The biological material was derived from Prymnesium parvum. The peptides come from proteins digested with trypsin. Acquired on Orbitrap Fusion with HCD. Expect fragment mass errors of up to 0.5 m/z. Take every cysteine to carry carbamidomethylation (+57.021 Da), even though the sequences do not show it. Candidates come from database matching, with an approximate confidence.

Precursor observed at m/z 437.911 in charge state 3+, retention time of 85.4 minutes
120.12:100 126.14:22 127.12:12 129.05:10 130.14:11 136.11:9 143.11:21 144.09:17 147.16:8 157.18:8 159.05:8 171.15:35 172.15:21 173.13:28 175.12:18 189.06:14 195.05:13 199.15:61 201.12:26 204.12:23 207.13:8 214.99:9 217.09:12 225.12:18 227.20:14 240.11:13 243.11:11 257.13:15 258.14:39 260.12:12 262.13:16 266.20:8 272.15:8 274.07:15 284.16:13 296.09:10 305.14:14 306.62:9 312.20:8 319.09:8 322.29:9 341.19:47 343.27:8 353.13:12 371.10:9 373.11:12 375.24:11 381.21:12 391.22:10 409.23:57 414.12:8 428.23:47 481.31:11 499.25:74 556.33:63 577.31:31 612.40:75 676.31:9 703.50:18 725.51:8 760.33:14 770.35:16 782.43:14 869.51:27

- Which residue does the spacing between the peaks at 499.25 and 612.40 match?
  Peak-to-peak difference 113.15; matches leucine or isoleucine (L/I), residue mass 113.08.

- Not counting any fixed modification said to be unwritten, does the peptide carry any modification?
  Negative.

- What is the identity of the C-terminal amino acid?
  Lysine, i.e. K.

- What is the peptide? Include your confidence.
  ESLLSGLLASHGK
Conf.: high, 99%

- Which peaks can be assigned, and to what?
  y1-NH3 = 130.14 | y1 = 147.16 | y3(2+) = 171.15 | a2 = 189.06 | y2 = 204.12 | b2 = 217.09 | y6(2+) = 306.62 | b3-H2O = 312.20 | y3 = 341.19 | y4 = 428.23 | y5 = 499.25 | y6 = 612.40 | y7 = 725.51 | y8 = 782.43 | y9 = 869.51

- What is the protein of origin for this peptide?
  Rab GDP dissociation inhibitor (AB1Y20_003888, A0AB34J913), residues 49 to 61.